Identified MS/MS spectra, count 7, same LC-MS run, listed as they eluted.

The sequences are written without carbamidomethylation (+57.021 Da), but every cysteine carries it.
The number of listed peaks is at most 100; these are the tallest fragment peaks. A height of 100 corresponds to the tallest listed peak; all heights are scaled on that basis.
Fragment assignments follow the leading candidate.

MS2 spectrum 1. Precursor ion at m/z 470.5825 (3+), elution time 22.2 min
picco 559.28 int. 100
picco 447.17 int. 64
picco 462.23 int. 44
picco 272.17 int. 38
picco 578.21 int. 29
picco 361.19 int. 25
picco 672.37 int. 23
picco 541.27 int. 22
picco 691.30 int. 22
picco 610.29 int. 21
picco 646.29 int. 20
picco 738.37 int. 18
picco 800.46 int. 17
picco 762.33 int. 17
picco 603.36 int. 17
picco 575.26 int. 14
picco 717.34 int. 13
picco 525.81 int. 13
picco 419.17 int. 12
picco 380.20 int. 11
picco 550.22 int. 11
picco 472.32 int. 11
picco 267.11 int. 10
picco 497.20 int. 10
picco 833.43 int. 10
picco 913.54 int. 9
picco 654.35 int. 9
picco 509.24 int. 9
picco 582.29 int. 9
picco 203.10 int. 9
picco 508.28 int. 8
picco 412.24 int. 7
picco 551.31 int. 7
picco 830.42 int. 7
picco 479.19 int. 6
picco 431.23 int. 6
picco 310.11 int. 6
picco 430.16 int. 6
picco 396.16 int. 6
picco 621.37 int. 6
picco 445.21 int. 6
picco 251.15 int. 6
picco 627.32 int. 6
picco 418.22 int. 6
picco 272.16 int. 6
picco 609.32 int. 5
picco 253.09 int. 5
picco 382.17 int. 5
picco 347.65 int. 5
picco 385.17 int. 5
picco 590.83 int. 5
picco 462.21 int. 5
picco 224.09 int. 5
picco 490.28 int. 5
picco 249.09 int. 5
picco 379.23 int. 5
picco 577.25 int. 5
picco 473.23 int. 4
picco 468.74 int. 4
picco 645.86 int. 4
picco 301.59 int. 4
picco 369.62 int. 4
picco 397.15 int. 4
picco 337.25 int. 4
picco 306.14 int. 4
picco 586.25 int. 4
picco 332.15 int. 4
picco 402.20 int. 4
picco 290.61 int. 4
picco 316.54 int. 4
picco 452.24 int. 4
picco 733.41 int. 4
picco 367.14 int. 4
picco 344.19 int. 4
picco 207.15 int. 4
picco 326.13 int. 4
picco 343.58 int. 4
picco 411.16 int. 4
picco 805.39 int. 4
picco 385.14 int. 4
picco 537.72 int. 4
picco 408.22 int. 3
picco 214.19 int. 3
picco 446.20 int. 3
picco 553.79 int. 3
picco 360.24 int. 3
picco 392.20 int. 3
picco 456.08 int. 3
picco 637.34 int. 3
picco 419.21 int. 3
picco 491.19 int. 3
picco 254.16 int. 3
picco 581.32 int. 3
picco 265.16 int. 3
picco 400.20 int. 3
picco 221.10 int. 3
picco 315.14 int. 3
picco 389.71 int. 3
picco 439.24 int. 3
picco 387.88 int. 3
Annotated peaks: 361.19: y3, 462.23: y4, 559.28: y5, 672.37: y6, 800.46: y7, 913.54: y8, 525.81: y9(2+), 497.20: b4, 610.29: b5, 738.37: b6, 553.79: b10(2+), 541.27: y5-H2O, 581.32: y10-H2O(2+), 479.19: b4-H2O, 609.32: b11-H2O(2+), 203.10: a2, 332.15: a3, 385.17: internal PTGE, 508.28: internal EHLK
Proposed sequence: TEEHLKLPTGER (secure)
Theoretical neutral mass: 1408.7310 Da
Species: Caulobacter vibrioides
Likely co-fragmented peptide: DHGHMLAAGMDPR [z=3] - 272.17: y2, 447.17: b4, 575.26: y5, 578.21: b5, 646.29: y6, 691.30: b6, 717.34: y7, 762.33: b7, 830.42: y8

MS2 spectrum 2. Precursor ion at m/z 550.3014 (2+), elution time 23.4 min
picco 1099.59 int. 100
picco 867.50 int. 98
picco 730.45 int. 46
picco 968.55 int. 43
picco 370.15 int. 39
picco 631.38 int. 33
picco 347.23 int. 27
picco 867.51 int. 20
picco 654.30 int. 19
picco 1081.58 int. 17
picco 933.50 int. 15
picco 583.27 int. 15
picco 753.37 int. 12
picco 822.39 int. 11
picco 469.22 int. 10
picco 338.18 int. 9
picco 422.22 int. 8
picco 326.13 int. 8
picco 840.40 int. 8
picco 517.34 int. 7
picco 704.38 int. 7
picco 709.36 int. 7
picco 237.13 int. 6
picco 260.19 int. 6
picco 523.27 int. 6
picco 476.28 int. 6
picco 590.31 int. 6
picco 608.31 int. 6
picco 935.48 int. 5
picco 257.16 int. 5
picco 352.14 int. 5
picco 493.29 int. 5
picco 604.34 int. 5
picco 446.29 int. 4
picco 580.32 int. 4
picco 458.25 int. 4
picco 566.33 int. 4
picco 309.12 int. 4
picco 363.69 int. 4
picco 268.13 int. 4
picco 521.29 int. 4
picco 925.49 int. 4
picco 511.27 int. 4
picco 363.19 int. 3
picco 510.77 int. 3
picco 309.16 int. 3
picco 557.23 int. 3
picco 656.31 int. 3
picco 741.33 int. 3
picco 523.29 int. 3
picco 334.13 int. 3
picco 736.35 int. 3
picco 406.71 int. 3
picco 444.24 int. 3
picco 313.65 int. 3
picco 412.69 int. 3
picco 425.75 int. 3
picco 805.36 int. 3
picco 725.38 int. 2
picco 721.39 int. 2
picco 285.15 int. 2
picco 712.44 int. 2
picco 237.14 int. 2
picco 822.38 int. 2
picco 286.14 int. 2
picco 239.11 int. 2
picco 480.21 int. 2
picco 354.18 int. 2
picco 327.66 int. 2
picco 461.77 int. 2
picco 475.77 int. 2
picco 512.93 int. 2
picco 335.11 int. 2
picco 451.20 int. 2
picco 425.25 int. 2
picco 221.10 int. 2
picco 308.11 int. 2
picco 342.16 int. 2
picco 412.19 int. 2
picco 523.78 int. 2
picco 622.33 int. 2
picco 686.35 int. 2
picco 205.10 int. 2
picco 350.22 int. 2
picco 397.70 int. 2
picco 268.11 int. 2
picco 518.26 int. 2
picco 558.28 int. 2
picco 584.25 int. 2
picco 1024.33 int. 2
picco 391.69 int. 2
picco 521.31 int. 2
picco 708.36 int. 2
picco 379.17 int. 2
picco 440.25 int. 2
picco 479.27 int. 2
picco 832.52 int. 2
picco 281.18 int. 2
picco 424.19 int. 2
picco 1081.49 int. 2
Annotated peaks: 260.19: y2, 347.23: y3, 446.29: y4, 517.34: y5, 631.38: y6, 730.45: y7, 867.50: y8, 968.55: y9, 370.15: b3, 469.22: b4, 583.27: b5, 654.30: b6, 327.66: b6(2+), 753.37: b7, 840.40: b8, 712.44: y7-H2O, 425.25: y8-H2O(2+), 475.77: y9-H2O(2+), 352.14: b3-H2O, 736.35: b7-NH3, 822.39: b8-H2O, 412.19: b8-NH3(2+), 935.48: b9-H2O, 342.16: a3, 725.38: a7, 1099.59: precursor, 221.10: internal TH-H2O, 239.11: internal TH, 422.22: internal HVNA
Proposed sequence: MTHVNAVSIK (secure)
Theoretical neutral mass: 1098.5856 Da
Species: Caulobacter vibrioides

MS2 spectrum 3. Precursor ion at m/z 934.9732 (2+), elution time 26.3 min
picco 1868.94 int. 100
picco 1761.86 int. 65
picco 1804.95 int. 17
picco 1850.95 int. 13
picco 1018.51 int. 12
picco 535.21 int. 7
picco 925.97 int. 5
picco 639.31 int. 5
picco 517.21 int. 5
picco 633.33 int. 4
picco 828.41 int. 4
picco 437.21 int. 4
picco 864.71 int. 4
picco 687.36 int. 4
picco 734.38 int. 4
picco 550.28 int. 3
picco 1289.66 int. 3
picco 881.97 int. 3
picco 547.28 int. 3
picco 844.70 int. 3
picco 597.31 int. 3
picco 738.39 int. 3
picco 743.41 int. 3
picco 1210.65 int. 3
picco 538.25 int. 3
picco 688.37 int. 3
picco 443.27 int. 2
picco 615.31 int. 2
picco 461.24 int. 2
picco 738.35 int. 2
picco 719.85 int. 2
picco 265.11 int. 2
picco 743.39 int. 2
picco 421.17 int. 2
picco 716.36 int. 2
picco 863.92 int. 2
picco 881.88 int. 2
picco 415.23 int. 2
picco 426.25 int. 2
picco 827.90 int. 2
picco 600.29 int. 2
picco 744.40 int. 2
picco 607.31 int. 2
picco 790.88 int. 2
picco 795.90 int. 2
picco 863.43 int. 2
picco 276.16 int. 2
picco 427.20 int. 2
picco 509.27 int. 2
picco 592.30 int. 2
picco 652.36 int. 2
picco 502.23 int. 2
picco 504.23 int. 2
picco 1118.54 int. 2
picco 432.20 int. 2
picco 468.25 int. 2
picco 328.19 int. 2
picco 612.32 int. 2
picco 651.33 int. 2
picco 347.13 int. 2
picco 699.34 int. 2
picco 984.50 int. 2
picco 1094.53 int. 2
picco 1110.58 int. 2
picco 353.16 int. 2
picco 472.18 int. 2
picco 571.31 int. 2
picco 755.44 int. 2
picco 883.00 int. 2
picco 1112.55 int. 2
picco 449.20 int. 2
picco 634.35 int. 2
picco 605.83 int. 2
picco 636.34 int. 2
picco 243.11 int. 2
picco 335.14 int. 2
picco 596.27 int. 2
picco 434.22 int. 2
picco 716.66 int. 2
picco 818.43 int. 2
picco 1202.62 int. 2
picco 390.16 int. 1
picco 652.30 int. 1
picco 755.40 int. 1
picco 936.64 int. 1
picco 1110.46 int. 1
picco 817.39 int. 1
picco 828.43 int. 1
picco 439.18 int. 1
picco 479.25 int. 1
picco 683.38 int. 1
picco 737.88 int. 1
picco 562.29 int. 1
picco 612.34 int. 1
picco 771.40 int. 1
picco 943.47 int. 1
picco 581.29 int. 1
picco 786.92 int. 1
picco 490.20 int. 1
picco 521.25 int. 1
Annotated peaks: 276.16: y2, 547.28: y4, 743.41: y6, 1018.51: y9, 1289.66: y12, 827.90: y15(2+), 479.25: b4, 651.33: b6, 943.47: y8-H2O, 550.28: y10-H2O(2+), 461.24: b4-H2O, 562.29: b5-H2O, 633.33: b6-H2O, 734.38: b7-H2O, 925.97: precursor-H2O(2+), 1868.94: precursor
Proposed sequence: TLTYTATVGAM[+15.9949]PVRDEK (probable)
Theoretical neutral mass: 1867.9350 Da
Species: Caulobacter vibrioides

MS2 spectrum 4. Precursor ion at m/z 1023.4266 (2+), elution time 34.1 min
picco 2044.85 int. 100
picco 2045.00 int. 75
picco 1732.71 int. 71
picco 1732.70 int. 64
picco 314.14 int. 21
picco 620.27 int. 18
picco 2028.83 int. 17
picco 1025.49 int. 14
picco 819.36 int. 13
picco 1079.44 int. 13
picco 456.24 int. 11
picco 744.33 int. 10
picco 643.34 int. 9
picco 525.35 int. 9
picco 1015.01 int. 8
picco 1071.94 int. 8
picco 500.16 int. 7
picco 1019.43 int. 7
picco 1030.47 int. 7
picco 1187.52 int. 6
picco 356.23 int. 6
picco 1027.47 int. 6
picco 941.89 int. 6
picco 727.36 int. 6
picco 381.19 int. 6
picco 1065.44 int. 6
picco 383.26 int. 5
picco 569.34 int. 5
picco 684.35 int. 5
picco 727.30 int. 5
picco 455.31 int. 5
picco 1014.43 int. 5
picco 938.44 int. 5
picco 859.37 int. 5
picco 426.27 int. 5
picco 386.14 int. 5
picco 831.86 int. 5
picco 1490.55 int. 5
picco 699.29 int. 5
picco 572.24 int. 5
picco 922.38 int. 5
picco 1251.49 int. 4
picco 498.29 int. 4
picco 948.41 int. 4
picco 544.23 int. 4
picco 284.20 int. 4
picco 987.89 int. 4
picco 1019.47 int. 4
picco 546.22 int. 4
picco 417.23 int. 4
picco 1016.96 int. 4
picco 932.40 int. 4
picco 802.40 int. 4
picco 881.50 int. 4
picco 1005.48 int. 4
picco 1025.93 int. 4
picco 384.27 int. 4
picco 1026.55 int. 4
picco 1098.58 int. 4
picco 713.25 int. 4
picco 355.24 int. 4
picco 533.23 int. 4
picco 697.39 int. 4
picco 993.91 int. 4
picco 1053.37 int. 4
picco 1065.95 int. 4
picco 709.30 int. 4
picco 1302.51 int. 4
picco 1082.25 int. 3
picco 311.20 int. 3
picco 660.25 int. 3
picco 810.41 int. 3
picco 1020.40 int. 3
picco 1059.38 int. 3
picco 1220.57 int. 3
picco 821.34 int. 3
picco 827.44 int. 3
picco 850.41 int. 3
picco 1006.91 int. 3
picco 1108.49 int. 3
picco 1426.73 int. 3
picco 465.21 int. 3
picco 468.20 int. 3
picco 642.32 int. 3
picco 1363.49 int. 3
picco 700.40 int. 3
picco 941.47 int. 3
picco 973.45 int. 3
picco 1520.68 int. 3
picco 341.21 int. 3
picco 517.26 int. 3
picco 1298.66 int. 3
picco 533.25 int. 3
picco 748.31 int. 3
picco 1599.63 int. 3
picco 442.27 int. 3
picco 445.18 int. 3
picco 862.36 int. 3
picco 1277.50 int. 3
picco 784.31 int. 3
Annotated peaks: 456.24: y4, 642.32: y5, 1027.47: y9, 1187.52: y10, 1302.51: y11, 1732.71: y15, 987.89: y17(2+), 314.14: b3, 744.33: b7, 859.37: b8, 922.38: y16-NH3(2+), 727.30: b7-NH3, 1014.43: precursor-H2O(2+)
Proposed sequence: ANQPEGFDCPGCAWPDPK (probable)
Theoretical neutral mass: 2044.8407 Da
Species: Caulobacter vibrioides
Likely co-fragmented peptide: VALVAADGESLAEAQSDADGR [z=2] - 284.20: b3, 533.23: y5, 819.36: y8, 1019.43: y10

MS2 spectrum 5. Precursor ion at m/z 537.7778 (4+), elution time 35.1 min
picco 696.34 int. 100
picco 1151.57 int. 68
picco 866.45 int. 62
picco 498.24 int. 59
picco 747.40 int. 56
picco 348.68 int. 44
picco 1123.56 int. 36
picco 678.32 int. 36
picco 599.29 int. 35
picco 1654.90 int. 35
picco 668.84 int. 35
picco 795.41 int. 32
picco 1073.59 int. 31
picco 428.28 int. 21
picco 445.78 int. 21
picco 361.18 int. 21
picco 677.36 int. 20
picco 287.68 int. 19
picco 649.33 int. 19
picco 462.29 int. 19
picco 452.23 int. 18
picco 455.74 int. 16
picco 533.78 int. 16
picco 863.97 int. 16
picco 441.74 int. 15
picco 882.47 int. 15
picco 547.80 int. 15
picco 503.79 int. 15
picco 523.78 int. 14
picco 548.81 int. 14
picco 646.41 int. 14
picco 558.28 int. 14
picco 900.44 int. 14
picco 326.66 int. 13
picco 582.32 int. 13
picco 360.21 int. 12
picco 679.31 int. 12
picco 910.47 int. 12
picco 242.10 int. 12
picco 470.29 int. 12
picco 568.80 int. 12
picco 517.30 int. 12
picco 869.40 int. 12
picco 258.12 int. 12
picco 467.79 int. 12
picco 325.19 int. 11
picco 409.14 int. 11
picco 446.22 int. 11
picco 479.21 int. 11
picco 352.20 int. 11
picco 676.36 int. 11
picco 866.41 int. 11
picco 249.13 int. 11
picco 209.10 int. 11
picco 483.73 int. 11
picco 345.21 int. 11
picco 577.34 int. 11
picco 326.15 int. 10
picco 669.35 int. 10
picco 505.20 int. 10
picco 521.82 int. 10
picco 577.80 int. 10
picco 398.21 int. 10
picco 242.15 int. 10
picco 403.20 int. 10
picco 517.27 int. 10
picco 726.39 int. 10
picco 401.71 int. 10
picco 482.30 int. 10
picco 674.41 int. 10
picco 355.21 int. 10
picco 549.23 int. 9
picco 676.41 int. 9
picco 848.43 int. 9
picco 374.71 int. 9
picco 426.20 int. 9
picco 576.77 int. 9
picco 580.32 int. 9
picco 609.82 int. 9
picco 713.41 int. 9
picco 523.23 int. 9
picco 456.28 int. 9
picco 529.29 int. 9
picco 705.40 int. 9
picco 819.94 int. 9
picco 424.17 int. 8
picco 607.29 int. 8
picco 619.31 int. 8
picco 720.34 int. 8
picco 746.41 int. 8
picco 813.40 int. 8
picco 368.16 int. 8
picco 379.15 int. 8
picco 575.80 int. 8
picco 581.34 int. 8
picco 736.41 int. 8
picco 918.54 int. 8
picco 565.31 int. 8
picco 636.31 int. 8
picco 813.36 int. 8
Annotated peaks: 361.18: y3, 498.24: y4, 599.29: y5, 696.34: y6, 348.68: y6(2+), 795.41: y7, 398.21: y7(2+), 866.45: y8, 1654.90: y14, 517.27: b13(3+), 679.31: y6-NH3, 848.43: y8-H2O, 676.36: y12-H2O(2+), 726.39: y13-NH3(2+), 242.10: b2-H2O, 1151.57: b9-H2O, 576.77: b9-NH3(2+), 668.84: b11-NH3(2+)
Proposed sequence: QMYAWVRPHIAVPTHGER (probable)
Theoretical neutral mass: 2147.0847 Da
Species: Caulobacter vibrioides

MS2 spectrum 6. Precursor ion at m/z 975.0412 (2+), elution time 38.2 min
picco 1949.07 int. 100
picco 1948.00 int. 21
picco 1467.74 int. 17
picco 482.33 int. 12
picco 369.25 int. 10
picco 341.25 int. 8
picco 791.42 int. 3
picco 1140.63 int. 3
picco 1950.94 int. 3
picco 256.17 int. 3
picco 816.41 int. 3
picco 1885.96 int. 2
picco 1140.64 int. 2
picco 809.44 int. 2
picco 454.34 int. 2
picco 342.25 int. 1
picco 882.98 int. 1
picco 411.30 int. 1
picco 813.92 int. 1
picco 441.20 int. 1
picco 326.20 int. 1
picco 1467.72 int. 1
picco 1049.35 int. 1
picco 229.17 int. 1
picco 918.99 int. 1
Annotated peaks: 1140.64: y10, 1467.74: y13, 882.98: y16(2+), 256.17: b3, 369.25: b4, 482.33: b5, 809.44: b8, 341.25: a4, 454.34: a5, 1949.07: precursor, 441.20: internal IPDD
Proposed sequence: LAALIPDDPKVAEQLAER (probable)
Theoretical neutral mass: 1948.0629 Da
Species: Caulobacter vibrioides

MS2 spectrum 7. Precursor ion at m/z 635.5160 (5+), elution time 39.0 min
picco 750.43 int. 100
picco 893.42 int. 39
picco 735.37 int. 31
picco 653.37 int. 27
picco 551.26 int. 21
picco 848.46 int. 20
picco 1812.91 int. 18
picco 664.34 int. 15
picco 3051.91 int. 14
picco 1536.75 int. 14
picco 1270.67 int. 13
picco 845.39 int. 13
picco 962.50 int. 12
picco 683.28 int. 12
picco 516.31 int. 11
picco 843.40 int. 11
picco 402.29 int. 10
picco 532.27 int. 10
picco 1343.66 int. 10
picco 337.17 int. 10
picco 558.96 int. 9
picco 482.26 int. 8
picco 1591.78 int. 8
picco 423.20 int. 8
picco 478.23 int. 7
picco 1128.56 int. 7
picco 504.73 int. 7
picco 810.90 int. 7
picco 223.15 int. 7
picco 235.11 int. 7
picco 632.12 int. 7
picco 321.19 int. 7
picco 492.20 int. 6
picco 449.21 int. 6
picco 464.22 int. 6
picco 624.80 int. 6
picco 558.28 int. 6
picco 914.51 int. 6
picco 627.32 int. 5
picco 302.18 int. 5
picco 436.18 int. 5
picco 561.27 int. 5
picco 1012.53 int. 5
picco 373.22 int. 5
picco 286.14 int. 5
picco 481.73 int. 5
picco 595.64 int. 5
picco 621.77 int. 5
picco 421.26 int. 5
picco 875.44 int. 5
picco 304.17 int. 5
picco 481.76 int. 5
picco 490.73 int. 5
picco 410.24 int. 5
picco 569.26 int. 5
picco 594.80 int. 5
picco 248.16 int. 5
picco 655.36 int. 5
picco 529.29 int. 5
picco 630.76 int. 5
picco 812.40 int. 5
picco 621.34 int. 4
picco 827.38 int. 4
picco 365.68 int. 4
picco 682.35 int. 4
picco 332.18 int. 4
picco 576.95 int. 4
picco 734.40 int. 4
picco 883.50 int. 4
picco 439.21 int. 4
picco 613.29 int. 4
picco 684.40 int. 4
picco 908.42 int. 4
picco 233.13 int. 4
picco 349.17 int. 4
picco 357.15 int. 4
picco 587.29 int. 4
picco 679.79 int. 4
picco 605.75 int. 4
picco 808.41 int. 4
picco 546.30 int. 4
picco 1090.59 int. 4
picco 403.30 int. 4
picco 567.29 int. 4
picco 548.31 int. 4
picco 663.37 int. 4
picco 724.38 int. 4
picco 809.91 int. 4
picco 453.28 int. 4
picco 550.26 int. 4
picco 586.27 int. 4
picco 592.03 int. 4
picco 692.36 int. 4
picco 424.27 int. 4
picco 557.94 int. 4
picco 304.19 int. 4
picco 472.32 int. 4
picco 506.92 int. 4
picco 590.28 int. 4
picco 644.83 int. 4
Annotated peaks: 516.31: y4, 653.37: y5, 750.43: y6, 962.50: y8, 481.76: y8(2+), 567.29: y10(2+), 624.80: y11(2+), 421.26: b4, 337.17: b6(2+), 365.68: b7(2+), 845.39: b8, 423.20: b8(2+), 504.73: b9(2+), 561.27: b10(2+), 1536.75: b14, 1812.91: b16, 558.28: y10-H2O(2+), 1343.66: y12-H2O, 810.90: y14-NH3(2+), 875.44: y15-NH3(2+), 304.17: b3-H2O, 827.38: b8-H2O, 223.15: a2, 632.12: precursor-NH3(5+), 478.23: internal KGEY
Proposed sequence: HIAVHDGDYITKGEYIIDGNPDPHDILR (secure)
Theoretical neutral mass: 3172.5578 Da
Species: Caulobacter vibrioides
Likely co-fragmented peptide: NHAIDLALYPLGSCTMK [z=3] - 551.26: b5, 664.34: b6, 735.37: b7, 848.46: b8, 893.42: y8

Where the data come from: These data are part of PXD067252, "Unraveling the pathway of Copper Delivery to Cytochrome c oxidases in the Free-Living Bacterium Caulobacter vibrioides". The sample is from Caulobacter vibrioides NA1000. Experimental condition: strain: NA1000; material: whole cells. Peptides were generated by digestion with trypsin. Recorded on timsTOF Pro.